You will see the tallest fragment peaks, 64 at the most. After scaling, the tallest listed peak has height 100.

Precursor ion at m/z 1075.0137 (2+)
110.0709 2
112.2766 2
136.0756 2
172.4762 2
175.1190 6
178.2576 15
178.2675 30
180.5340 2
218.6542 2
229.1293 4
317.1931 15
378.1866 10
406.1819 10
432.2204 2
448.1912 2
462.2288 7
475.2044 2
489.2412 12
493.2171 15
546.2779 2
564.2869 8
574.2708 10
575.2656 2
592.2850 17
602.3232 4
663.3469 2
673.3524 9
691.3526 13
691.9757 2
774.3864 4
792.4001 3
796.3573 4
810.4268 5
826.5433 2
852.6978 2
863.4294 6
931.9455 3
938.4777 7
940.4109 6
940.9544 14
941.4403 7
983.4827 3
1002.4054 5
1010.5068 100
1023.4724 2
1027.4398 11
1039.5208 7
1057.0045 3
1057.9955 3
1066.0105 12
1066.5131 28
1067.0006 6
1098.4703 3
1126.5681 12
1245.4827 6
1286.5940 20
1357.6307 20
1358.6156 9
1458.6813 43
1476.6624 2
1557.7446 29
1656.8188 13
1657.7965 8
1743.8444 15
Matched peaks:
* 175.1190 = y1
* 317.1931 = y3
* 432.2204 = y4
* 489.2412 = y5
* 602.3232 = y6
* 673.3524 = y7
* 810.4268 = y8
* 938.4777 = y10
* 1039.5208 = y11
* 1126.5681 = y12
* 1286.5940 = y13
* 1357.6307 = y14
* 1458.6813 = y15
* 1557.7446 = y16
* 1656.8188 = y17
* 1743.8444 = y18
* 940.9544 = y19^2
* 406.1819 = b4
* 493.2171 = b5
* 592.2850 = b6
* 691.3526 = b7
* 792.4001 = b8
* 863.4294 = b9
* 1023.4724 = b10
* 1476.6624 = b15
* 229.1293 = y2-NH3
* 931.9455 = y19-H2O^2
* 475.2044 = b5-H2O
* 574.2708 = b6-H2O
* 575.2656 = b6-NH3
* 774.3864 = b8-H2O
* 378.1866 = a4
* 564.2869 = a6
* 1066.0105 = precursor-H2O^2
* 1066.5131 = precursor-NH3^2
* 110.0709 = immonium H
Suggested sequence: GPNHSVVTAC[Carbamidomethyl]STGAHAIGDAAR
Match confidence: secure, 99%
Lower-ranked matches: none
Mods: carbamidomethylation on C10 | Chemical formula: C87H141N31O31S | Theoretical neutral mass: 2148.0130 Da | Error: -0.1 ppm | Matched intensity: 61% | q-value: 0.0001 | Precursor neutral mass: 2148.013 Da | Stretches of unproven order: G1-N3, G13-A14
Likely also present: GGSGGSHGGGSGFGGESGGSYGGGEEASGSGGGYGGGSGK, 3+, precursor 1075.10. Ions: y6 462.2288, y10 796.3573, y12 940.4109, b13 1002.4054, y13 1027.4398, b16 1245.4827

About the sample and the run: The sample analysed here came from Rhizobium etli CFN 42. Enzyme used for proteolysis: trypsin. Run on LTQ, fragmented with HCD.